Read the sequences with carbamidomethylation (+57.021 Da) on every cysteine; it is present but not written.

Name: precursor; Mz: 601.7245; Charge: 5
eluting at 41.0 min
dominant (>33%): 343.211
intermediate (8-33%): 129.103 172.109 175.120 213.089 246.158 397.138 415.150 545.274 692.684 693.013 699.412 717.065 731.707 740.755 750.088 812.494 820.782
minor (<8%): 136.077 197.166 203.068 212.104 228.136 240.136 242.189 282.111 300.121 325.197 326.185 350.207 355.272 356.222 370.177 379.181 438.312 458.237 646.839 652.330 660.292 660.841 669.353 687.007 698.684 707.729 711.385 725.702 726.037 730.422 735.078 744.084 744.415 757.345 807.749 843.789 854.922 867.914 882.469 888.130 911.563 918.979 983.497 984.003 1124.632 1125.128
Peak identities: 136.077 Imm-Y; 172.109 y3^2; 175.120 y1; 203.068 DS internal; 213.089 PD internal; 228.136 VQ internal; 242.189 b2; 246.158 y2; 282.111 PDS-H2O internal; 300.121 PDS internal; 326.185 y3-NH3; 343.211 y3; 350.207 b6^2; 355.272 b3; 370.177 y7-H2O^2; 379.181 y7^2; 415.150 PDSD internal; 438.312 b4-H2O; 458.237 y4; 545.274 y5; 652.330 y11^2; 660.292 y6; 698.684 y17^3; 699.412 b6; 717.065 b17^3; 730.422 b12^2; 731.707 y18^3; 750.088 b18^3; 757.345 y7; 807.749 y20^3; 812.494 b7; 820.782 b20^3; 854.922 y14^2; 888.130 b22^3; 911.563 b8; 918.979 y15^2; 983.497 y16^2; 984.003 y16^2 iso1; 1124.632 b18^2; 1125.128 b18^2 iso1
Best hit: KLLTQDLVQEKYLEYRQVPDSDPAR (prob. 0.99)
Chemical formula: C133H214N36O43 | Precursor error: +6.5 ppm | Bonds covered: 19 of 24 | Source protein: Melanoma-associated antigen 1 (MAGEA1, P43355) | Residues: 237-261 | Taxon: Homo sapiens | Precursor neutral mass: 3003.586 Da | Order not shown by the fragments: K1-L2, T4-Q5, L13-E14, Y15-Q17

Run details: Organism of origin: Homo sapiens. The peptides result from digestion with trypsin. Tandem mass spectra were obtained by HCD.